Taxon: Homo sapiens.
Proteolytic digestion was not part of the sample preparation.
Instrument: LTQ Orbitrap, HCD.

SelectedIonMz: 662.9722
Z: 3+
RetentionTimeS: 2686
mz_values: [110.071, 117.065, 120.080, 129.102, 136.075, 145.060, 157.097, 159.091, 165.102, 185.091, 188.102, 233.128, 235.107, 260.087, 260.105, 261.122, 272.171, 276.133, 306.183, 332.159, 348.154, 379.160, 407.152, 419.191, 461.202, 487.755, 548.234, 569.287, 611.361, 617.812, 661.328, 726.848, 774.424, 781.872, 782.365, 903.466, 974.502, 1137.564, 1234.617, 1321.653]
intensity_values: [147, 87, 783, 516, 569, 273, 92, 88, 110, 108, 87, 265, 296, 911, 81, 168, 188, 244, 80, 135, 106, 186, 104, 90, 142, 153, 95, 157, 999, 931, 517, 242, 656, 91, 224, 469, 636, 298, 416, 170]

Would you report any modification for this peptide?
No modifications to list.

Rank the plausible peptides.
SGDFQMSPYAEYPKNPR
ID confidence: secure, 99%

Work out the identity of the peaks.
  117.065 a(2)
  120.080 Imm-F
  136.075 Imm-Y
  145.060 b(2)
  157.097 int(SP-CO)
  185.091 int(SP)
  233.128 int(PY-CO)
  235.107 int(YA)
  260.087 b(3)
  260.105 int(QM)
  261.122 int(PY)
  272.171 y(2)
  276.133 int(FQ)
  306.183 y(5)(2+)
  332.159 int(PYA)
  348.154 int(SPY)
  379.160 a(4)
  407.152 b(4)
  419.191 int(SPYA)
  461.202 int(PYAE)
  487.755 y(8)(2+)
  569.287 y(9)(2+)
  611.361 y(5)
  617.812 y(10)(2+)
  661.328 y(11)(2+)
  726.848 y(12)(2+)
  774.424 y(6)
  781.872 y(13)-H2O(2+)
  782.365 y(13)-NH3(2+)
  903.466 y(7)
  974.502 y(8)
  1137.564 y(9)
  1234.617 y(10)
  1321.653 y(11)

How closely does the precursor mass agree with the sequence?
Calc. m/z 662.9720, error +0.3 ppm.

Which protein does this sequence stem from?
Protein HEG homolog 1 (HEG1, Q9ULI3), residues 1287 to 1303.

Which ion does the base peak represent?
What appears at m/z 611.361 is y(5), namely the last 5 residues (PKNPR), charge 1+.

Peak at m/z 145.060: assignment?
That's b(2) at m/z 145.060, in other words the first 2 residues (SG), charge 1+.